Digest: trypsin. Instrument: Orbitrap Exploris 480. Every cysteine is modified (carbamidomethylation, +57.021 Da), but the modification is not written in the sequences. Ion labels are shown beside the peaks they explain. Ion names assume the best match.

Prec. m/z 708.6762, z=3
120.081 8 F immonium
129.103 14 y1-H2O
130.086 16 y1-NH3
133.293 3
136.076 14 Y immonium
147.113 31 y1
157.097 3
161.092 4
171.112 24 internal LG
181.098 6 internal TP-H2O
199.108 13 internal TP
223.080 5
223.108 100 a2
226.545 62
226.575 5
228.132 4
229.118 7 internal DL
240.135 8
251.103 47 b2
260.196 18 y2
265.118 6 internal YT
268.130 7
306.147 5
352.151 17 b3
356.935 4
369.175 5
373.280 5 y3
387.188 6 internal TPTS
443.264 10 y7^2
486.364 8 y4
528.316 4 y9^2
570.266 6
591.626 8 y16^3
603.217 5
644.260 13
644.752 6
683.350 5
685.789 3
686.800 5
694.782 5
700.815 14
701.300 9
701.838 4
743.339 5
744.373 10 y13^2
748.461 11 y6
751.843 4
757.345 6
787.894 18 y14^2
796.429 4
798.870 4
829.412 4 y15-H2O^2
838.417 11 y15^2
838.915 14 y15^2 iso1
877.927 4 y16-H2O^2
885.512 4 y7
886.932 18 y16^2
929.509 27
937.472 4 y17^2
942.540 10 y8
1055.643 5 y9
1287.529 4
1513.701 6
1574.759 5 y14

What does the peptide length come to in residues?
19 residues long.

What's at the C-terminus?
Residue: lysine (K).

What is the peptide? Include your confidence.
SYTPTSSDDDLGHFDLLIK
Confidence: almost certain, 99%